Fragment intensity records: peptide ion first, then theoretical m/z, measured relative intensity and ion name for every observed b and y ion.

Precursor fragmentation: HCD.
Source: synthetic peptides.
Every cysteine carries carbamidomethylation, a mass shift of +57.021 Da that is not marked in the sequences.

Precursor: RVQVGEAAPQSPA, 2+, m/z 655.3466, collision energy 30
187.108/97 [y(2)]
274.140/34 [y(3)]
370.706/3 [b(7)^2+]
384.235/2 [b(3)]
406.225/4 [b(8)^2+]
454.751/1 [b(9)^2+]
483.304/3 [b(4)]
499.251/28 [y(5)]
518.780/1 [b(10)^2+]
562.296/7 [b(11)^2+]
570.288/3 [y(6)]
669.368/7 [b(6)]
740.405/13 [b(7)]
811.442/100 [b(8)]
908.495/1 [b(9)]
1036.553/26 [b(10)]
1123.585/52 [b(11)]

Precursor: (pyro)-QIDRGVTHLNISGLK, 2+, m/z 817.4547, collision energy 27
147.113/33 [y(1)]
317.218/44 [y(3)]
404.250/74 [y(4)]
445.728/13 [b(8)^2+]
496.251/16 [b(4)]
517.334/13 [y(5)]
559.291/72 [b(10)^2+]
615.833/45 [b(11)^2+]
647.883/73 [y(12)^2+]
659.349/20 [b(12)^2+]
687.860/100 [b(13)^2+]
705.397/43 [y(13)^2+]
744.402/88 [b(14)^2+]
753.389/42 [b(7)]
890.448/32 [b(8)]
1003.532/38 [b(9)]
1230.659/36 [b(11)]
1487.797/18 [b(14)]

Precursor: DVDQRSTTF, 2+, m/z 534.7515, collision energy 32
166.086/37 [y(1)]
215.103/24 [b(2)]
267.134/23 [y(2)]
330.130/3 [b(3)]
611.315/11 [y(5)]
614.289/6 [b(5)]
701.321/4 [b(6)]
739.373/39 [y(6)]
802.369/20 [b(7)]
854.400/100 [y(7)]
903.417/15 [b(8)]

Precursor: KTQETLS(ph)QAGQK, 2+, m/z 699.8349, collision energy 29
147.113/85 [y(1)]
230.150/46 [b(2)]
275.171/23 [y(2)]
332.193/100 [y(3)]
358.208/36 [b(3)]
403.230/69 [y(4)]
487.251/56 [b(4)]
531.289/46 [y(5)]
585.264/23 [y(10)^2+]
588.299/21 [b(5)]
626.782/10 [b(11)^2+]
635.787/15 [y(11)^2+]
698.287/67 [y(6)]
701.383/36 [b(6)]
912.419/44 [y(8)]
1041.461/18 [y(9)]
1067.477/23 [b(9)]
1124.498/15 [b(10)]
1252.557/36 [b(11)]
1270.568/62 [y(11)]

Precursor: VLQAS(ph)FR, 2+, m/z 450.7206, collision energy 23
175.119/9 [y(1)]
213.160/100 [b(2)]
322.187/13 [y(2)]
341.218/22 [b(3)]
344.644/52 [y(5)^2+]
401.186/63 [y(6)^2+]
412.255/2 [b(4)]
489.186/14 [y(3)]
560.223/39 [y(4)]
688.281/69 [y(5)]
801.365/30 [y(6)]

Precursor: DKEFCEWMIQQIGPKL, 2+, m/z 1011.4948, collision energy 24
132.102/7 [y(1)]
244.129/21 [b(2)]
357.250/35 [y(3)]
373.172/34 [b(3)]
414.271/100 [y(4)]
520.240/22 [b(4)]
527.355/26 [y(5)]
655.414/18 [y(6)]
680.271/23 [b(5)]
783.472/52 [y(7)]
809.313/25 [b(6)]
896.556/31 [y(8)]
945.948/35 [b(15)^2+]
953.981/47 [y(15)^2+]
995.393/37 [b(7)]
1027.597/61 [y(9)]
1126.433/30 [b(8)]
1213.676/47 [y(10)]
1239.517/21 [b(9)]
1342.719/18 [y(11)]

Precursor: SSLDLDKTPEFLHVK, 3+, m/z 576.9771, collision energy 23
147.113/2 [y(1)]
175.071/31 [b(2)]
246.181/4 [y(2)]
288.155/4 [b(3)]
322.200/4 [y(5)^2+]
383.240/4 [y(3)]
403.182/12 [b(4)]
430.722/4 [b(8)^2+]
435.248/42 [y(7)^2+]
485.771/2 [y(8)^2+]
496.324/4 [y(4)]
516.266/4 [b(5)]
543.769/4 [b(10)^2+]
549.819/6 [y(9)^2+]
607.332/23 [y(10)^2+]
631.293/4 [b(6)]
643.393/10 [y(5)]
663.874/31 [y(11)^2+]
721.388/100 [y(12)^2+]
742.375/2 [b(13)^2+]
759.388/6 [b(7)]
772.435/6 [y(6)]
777.930/81 [y(13)^2+]
791.909/4 [b(14)^2+]
821.446/6 [y(14)^2+]
860.436/19 [b(8)]
869.488/23 [y(7)]
970.536/6 [y(8)]

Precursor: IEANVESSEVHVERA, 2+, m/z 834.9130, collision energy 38
243.134/78 [b(2)]
246.156/17 [y(2)]
314.171/23 [b(3)]
428.214/21 [b(4)]
474.267/24 [y(4)]
527.282/10 [b(5)]
611.326/35 [y(5)]
710.394/27 [y(6)]
839.437/10 [y(7)]
926.469/26 [y(8)]
1013.501/92 [y(9)]
1142.544/100 [y(10)]
1241.612/34 [y(11)]
1355.655/19 [y(12)]
1426.692/21 [y(13)]

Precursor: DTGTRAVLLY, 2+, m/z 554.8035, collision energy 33
182.081/46 [y(1)]
217.082/3 [b(2)]
295.165/18 [y(2)]
301.648/2 [b(6)^2+]
351.182/4 [b(7)^2+]
407.725/4 [b(8)^2+]
531.252/3 [b(5)]
602.289/7 [b(6)]
701.358/33 [b(7)]
814.442/100 [b(8)]
892.525/11 [y(8)]
927.526/50 [b(9)]

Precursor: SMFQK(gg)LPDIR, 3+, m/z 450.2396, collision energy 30
175.119/8 [y(1)]
219.080/17 [b(2)]
250.645/18 [y(4)^2+]
288.203/100 [y(2)]
366.148/5 [b(3)]
368.676/1 [b(5)^2+]
403.230/7 [y(3)]
494.207/4 [b(4)]
500.283/85 [y(4)]
565.819/4 [y(8)^2+]
613.367/11 [y(5)]
736.345/8 [b(5)]
855.505/10 [y(6)]

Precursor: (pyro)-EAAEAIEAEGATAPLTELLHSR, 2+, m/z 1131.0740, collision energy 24
175.119/10 [y(1)]
262.151/20 [y(2)]
383.156/12 [b(4)]
399.210/19 [y(3)]
454.193/65 [b(5)]
512.294/10 [y(4)]
567.277/59 [b(6)]
625.378/11 [y(5)]
696.320/38 [b(7)]
747.899/4 [y(14)^2+]
754.421/7 [y(6)]
767.357/30 [b(8)]
783.418/15 [y(15)^2+]
847.939/18 [y(16)^2+]
855.468/8 [y(7)]
896.400/19 [b(9)]
904.481/8 [y(17)^2+]
940.000/15 [y(18)^2+]
953.421/19 [b(10)]
1024.458/16 [b(11)]
1065.605/100 [y(9)]
1125.506/10 [b(12)]
1136.642/34 [y(10)]
1237.690/44 [y(11)]
1308.727/12 [y(12)]
1365.749/41 [y(13)]
1494.791/18 [y(14)]
1565.828/19 [y(15)]
1694.871/17 [y(16)]

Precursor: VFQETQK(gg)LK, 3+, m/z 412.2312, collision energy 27
147.113/93 [y(1)]
247.144/42 [b(2)]
260.197/67 [y(2)]
375.203/35 [b(3)]
494.775/52 [y(7)^2+]
502.335/100 [y(3)]
504.245/14 [b(4)]
568.309/22 [y(8)^2+]
630.393/41 [y(4)]
731.441/45 [y(5)]
860.484/68 [y(6)]

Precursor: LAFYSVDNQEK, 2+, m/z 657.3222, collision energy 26
147.113/3 [y(1)]
185.128/38 [b(2)]
276.155/3 [y(2)]
332.197/32 [b(3)]
404.214/2 [y(3)]
491.727/6 [y(8)^2+]
495.260/3 [b(4)]
518.257/9 [y(4)]
565.262/21 [y(9)^2+]
582.292/2 [b(5)]
600.780/1 [y(10)^2+]
633.284/24 [y(5)]
732.352/24 [y(6)]
819.384/100 [y(7)]
982.448/62 [y(8)]
1129.516/40 [y(9)]
1200.553/12 [y(10)]

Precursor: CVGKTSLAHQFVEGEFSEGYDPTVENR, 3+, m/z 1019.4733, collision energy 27
175.119/9 [y(1)]
260.106/16 [b(2)]
289.162/12 [y(2)]
317.128/6 [b(3)]
358.190/3 [y(6)^2+]
418.204/13 [y(3)]
477.745/4 [b(9)^2+]
517.273/3 [y(4)]
541.774/17 [b(10)^2+]
546.270/3 [b(5)]
615.308/17 [b(11)^2+]
618.321/4 [y(5)]
633.302/3 [b(6)]
664.843/14 [b(12)^2+]
715.373/100 [y(6)]
729.364/14 [b(13)^2+]
746.387/3 [b(7)]
757.875/4 [b(14)^2+]
817.424/4 [b(8)]
822.396/19 [b(15)^2+]
830.400/16 [y(7)]
895.930/8 [b(16)^2+]
939.446/6 [b(17)^2+]
954.483/10 [b(9)]
993.464/10 [y(8)]
1003.967/4 [b(18)^2+]
1050.485/32 [y(9)]
1082.541/3 [b(10)]
1114.010/4 [b(20)^2+]
1120.498/4 [y(19)^2+]
1171.523/4 [b(21)^2+]
1179.528/14 [y(10)]
1229.609/5 [b(11)]
1256.075/3 [y(22)^2+]
1266.560/19 [y(11)]
1306.599/4 [y(23)^2+]
1328.678/5 [b(12)]
1399.157/3 [y(25)^2+]
1413.628/12 [y(12)]
1457.721/4 [b(13)]
1599.692/8 [y(14)]
1643.785/3 [b(15)]
1728.735/6 [y(15)]